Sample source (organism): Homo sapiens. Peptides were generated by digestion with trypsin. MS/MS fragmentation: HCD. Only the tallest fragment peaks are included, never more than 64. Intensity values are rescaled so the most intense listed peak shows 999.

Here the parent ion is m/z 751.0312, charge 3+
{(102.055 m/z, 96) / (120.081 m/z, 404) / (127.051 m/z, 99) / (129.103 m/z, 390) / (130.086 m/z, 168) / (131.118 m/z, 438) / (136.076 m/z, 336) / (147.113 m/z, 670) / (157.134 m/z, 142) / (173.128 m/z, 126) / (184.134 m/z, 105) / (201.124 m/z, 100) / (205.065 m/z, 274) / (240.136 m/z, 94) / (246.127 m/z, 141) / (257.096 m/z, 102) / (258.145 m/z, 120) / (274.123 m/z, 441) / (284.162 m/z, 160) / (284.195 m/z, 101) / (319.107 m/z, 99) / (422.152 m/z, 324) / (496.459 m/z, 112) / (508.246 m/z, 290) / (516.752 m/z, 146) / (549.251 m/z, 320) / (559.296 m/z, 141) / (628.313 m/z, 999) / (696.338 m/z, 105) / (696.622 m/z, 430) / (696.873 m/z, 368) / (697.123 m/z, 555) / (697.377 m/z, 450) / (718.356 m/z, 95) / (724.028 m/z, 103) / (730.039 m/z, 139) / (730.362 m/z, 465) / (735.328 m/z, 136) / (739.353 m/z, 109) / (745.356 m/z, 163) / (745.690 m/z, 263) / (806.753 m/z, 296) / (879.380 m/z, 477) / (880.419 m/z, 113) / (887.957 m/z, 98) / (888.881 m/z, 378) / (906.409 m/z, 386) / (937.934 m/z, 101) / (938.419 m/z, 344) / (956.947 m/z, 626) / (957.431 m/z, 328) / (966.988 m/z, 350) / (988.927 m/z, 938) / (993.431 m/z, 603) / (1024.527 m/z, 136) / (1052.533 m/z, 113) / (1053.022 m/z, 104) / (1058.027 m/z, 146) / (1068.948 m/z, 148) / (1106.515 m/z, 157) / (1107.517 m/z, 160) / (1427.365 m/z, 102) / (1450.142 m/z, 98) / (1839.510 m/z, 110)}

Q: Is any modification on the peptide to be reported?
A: Yes. What should be reported: oxidation on M1.

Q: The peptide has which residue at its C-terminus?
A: Residue: lysine (K).

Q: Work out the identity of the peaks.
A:
  102.055 imm E
  129.103 y1-H2O
  130.086 y1-NH3
  147.113 y1
  205.065 b2
  258.145 y2-H2O
  319.107 b3
  516.752 b10++
  549.251 y5
  735.328 y6
  745.356 precursor-NH3+++
  745.690 precursor-NH3+++ M+1
  879.380 y8
  880.419 b17++
  887.957 y16++
  966.988 y18++
  993.431 y9
  1052.533 y20++
  1106.515 y10
  1107.517 y10 M+1

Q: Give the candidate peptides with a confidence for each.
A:
- M[+15.9949]GNGTVVRNSLLNGSWGSEEK - 99%